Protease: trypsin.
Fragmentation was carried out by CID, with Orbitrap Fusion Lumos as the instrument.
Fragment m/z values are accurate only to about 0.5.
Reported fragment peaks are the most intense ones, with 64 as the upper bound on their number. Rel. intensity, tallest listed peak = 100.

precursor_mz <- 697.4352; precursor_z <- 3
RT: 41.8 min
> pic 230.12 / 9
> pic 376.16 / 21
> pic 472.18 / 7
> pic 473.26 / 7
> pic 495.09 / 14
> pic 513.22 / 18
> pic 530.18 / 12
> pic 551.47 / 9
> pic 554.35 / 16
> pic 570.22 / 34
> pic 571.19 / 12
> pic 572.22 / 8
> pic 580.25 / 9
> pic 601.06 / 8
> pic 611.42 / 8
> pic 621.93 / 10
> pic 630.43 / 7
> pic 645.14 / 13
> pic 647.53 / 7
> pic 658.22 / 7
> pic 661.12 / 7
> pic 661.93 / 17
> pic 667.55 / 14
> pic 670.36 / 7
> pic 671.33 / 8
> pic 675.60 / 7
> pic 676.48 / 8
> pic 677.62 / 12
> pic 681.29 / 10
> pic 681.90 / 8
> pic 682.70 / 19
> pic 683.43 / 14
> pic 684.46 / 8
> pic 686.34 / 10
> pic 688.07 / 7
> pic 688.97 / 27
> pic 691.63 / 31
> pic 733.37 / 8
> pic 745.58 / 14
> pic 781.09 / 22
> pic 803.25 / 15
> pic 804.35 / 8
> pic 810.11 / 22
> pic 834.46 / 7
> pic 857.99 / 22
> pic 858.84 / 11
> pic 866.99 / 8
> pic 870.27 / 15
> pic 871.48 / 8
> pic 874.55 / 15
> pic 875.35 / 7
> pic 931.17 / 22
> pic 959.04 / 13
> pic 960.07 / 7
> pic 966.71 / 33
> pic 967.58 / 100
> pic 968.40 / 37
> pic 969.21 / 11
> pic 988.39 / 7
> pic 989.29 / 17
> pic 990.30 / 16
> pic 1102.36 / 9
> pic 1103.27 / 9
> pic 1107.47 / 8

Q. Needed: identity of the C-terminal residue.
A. K (lysine).

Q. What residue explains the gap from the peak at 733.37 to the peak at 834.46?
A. Observed 101.09, residue mass 101.05, matched to threonine (T).

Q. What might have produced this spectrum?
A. [TMT6plex]-LEEGVLLSWTK[TMT6plex]K[TMT6plex]
Probability correct: 0.99

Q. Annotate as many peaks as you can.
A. 376.16 y1, 733.37 y2, 834.46 y3, 1107.47 y5, 554.35 y5^2+, 667.55 y7^2+, 745.58 y9^2+, 810.11 y10^2+, 874.55 y11^2+, 472.18 b2, 658.22 b4, 857.99 b11^2+, 670.36 b10-18^2+, 630.43 a4, 691.63 parent-18^3+

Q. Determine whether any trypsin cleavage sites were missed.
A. Yes, 1: after K11.

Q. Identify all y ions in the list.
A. y1, y2, y3, y5, y7, y9, y10 and y11.

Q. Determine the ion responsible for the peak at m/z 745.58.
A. m/z 745.58 corresponds to y9^2+, i.e. the last 9 residues (GVLLSWTKK), charge 2+.

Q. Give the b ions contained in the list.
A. b2, b4 and b11.